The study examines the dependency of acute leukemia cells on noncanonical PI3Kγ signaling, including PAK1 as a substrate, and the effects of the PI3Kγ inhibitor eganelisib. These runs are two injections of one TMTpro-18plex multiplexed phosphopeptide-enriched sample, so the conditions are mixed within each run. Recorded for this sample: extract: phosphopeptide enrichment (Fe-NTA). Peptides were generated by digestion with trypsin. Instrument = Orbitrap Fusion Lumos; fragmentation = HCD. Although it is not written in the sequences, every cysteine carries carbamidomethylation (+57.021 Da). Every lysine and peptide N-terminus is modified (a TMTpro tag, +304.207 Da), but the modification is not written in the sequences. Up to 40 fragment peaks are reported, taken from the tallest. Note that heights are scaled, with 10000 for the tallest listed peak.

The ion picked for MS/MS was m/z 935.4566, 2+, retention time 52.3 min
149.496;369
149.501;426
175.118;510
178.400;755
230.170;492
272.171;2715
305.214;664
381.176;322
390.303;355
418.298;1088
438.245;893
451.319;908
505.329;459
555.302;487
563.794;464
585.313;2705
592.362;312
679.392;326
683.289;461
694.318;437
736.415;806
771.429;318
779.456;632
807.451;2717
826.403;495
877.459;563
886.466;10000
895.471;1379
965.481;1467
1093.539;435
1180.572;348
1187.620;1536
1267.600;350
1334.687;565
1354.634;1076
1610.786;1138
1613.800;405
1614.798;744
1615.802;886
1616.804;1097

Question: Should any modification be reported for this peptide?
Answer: Yes. Modification(s): phosphorylation on S13.

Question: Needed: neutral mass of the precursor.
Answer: 1868.899 Da [(m/z − 1.00728) × 2].

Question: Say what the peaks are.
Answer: y1 175.118, y2 272.171, intact tag 305.214, PPAD internal 381.176, a1 390.303, b1 418.298, y4-H3PO4 438.245, b2 505.329, y5-H3PO4 585.313, b3 592.362, b4 679.392, y5 683.289, b5 736.415, a6 779.456, b6 807.451, precursor-H3PO4(2+) 886.466, y9-H3PO4 965.481, y11-H3PO4 1093.539, y12-H3PO4 1180.572, b10 1187.620, y13-H3PO4 1267.600, b11 1334.687, y14-H3PO4 1354.634

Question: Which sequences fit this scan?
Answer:
* LSSSGAPPADFPS(ph)PR: 0.99